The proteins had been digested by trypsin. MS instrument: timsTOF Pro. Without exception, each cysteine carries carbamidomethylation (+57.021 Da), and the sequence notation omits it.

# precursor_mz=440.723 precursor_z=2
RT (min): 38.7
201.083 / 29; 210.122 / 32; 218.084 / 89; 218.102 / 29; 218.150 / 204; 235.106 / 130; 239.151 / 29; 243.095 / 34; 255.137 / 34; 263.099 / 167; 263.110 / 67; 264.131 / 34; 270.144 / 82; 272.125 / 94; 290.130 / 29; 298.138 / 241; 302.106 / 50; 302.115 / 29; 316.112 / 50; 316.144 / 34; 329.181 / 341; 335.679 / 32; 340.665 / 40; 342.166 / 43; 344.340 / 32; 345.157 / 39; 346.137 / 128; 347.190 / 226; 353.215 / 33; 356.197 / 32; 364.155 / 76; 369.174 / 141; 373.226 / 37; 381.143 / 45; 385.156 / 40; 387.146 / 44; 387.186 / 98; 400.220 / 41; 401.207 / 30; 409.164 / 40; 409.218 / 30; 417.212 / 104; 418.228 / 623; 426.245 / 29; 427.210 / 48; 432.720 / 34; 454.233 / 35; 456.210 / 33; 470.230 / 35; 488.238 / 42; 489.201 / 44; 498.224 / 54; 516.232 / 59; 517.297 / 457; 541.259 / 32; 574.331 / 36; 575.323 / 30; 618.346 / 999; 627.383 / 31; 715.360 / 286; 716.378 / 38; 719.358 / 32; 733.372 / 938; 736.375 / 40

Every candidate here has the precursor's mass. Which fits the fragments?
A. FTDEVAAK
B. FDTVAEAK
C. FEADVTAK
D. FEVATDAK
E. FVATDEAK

Candidate B.

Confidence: confident, 99%
Assigned peaks:
- 218.150: y2
- 235.106: a2
- 263.099: b2
- 272.125: internal-AEA
- 329.181: y3-H2O
- 346.137: b3-H2O
- 347.190: y3
- 364.155: b3
- 387.186: internal-DTVA
- 400.220: y4-H2O
- 401.207: y4-NH3
- 418.228: y4
- 517.297: y5
- 618.346: y6
- 715.360: y7-H2O
- 733.372: y7